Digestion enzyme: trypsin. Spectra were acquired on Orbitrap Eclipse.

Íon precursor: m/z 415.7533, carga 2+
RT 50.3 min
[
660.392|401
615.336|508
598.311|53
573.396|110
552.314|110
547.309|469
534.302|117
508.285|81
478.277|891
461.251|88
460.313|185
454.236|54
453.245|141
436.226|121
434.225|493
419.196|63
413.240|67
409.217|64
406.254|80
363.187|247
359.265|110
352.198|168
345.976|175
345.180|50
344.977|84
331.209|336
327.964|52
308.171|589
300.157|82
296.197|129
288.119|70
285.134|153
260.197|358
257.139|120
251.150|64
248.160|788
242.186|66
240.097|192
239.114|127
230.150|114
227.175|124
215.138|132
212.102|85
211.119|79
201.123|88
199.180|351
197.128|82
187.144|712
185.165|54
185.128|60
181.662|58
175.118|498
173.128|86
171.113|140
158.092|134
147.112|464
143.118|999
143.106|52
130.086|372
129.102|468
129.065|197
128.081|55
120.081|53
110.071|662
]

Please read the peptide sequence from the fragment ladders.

The precursor at m/z 415.7533, charge 2+, has a neutral mass of 829.492 Da.

y series, read from the C-terminus, beginning at water plus a proton (19.018):
y1 147.112: +128.094 = K
y2 248.160: +101.048 = T
y3 363.187: +115.027 = D
y4 434.225: +71.038 = A
y5 547.309: +113.084 = L/I
y6 660.392: +113.083 = L/I
From the end of the y ladder to the whole peptide (MH+): 170.11 = tentatively A + V, or G + L/I, order unknown

What the steps support is <170.11>LLADTK; they leave the rest open. I and L are not distinguished.

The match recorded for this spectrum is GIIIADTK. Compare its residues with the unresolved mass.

GI weighs 170.106, for the gap of 170.11.
Peptide mass: 829.491 Da (calculated).

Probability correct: 99%
Annotated peaks: 129.102 [y1-H2O], 130.086 [y1-NH3], 143.118 [a2], 147.112 [y1], 171.113 [b2], 230.150 [y2-H2O], 248.160 [y2], 288.119 [internal ADT], 300.157 [internal IAD], 345.180 [y3-H2O], 363.187 [y3], 413.240 [internal IIAD], 434.225 [y4], 547.309 [y5], 660.392 [y6]
Probably mixed in: TLHFGVR (2+, m/z 415.24): 175.118 [y1], 215.138 [b2], 331.209 [y3], 352.198 [b3], 478.277 [y4], 615.336 [y5]